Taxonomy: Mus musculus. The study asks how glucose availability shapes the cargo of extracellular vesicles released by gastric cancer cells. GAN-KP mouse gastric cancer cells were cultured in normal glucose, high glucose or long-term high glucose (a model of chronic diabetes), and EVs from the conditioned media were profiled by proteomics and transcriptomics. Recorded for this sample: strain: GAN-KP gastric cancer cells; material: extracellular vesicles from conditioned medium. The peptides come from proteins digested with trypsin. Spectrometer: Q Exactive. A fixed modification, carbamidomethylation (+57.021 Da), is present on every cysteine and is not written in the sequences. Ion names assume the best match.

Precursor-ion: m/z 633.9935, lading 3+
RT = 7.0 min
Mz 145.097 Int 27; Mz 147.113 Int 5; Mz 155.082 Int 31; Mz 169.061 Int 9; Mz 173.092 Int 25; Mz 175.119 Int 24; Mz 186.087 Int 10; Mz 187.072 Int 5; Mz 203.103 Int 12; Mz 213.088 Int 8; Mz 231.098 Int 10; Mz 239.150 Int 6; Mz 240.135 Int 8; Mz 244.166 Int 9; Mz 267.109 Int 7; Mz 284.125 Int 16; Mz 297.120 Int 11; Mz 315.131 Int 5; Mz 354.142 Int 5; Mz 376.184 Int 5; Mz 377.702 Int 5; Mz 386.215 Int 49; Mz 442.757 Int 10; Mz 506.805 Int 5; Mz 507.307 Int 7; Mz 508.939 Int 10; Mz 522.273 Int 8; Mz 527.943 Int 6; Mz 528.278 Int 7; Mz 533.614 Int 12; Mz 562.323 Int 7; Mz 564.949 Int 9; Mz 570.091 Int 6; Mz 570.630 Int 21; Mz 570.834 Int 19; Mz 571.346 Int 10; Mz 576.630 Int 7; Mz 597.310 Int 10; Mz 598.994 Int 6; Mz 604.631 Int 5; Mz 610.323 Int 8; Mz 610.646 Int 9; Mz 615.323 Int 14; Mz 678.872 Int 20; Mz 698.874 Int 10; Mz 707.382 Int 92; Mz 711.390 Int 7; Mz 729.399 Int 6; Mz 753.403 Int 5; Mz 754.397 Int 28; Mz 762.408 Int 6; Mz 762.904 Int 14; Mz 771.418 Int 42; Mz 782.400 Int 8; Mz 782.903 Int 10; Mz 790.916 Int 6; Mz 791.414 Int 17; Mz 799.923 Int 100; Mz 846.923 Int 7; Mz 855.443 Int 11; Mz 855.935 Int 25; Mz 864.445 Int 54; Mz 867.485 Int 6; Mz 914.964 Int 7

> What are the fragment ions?
799.92: y15++ | 707.38: y13++ | 864.45: y16++ | 386.22: y7++ | 771.42: y7 | 155.08: b2-H2O | 754.40: y7-NH3 | 145.10: a2 | 173.09: b2 | 855.94: y16-NH3++ | 175.12: y1 | 678.87: y12++ | 570.83: y10++ | 791.41: y15-NH3++ | 284.13: b3-H2O | 762.90: y14-NH3++ | 203.10: internal-TE-CO | 533.61: y15+++ | 855.44: y16-H2O++ | 297.12: internal-EGQ-H2O | 698.87: y13-NH3++ | 186.09: internal-GQ | 442.76: y8++ | 231.10: internal-TE | 597.31: internal-PGATNR | 169.06: internal-EG-H2O | 213.09: internal-TE-H2O | 576.63: y16+++ | 914.96: y17++ | 562.32: y10-NH3++ | 762.41: y14-H2O++ | 867.49: y8-NH3 | 790.92: y15-H2O++ | 506.81: y9++ | 187.07: internal-EG | 315.13: internal-EGQ | 377.70: y7-NH3++

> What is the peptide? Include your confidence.
ATEGQGSEQKIPGATNRR (high)